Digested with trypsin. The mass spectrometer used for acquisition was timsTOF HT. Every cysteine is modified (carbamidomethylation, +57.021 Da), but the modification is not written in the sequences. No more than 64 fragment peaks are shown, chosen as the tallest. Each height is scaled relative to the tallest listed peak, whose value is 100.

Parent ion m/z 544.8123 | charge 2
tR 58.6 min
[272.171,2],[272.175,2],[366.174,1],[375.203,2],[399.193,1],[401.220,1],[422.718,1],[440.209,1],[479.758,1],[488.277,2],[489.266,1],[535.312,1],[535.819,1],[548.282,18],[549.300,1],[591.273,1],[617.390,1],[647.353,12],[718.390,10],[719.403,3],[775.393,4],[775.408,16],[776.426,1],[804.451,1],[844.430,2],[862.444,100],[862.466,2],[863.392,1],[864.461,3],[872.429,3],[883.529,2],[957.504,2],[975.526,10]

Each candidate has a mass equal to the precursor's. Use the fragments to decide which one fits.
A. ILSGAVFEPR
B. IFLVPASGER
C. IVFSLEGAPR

The answer is A.

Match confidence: 99%
Annotation:
* 272.171 = y2
* 375.203 = int(GAVF)
* 401.220 = y3
* 422.718 = y8-H2O(2+)
* 479.758 = y9-NH3(2+)
* 548.282 = y4
* 647.353 = y5
* 718.390 = y6
* 775.408 = y7
* 844.430 = y8-H2O
* 862.444 = y8
* 957.504 = y9-H2O
* 975.526 = y9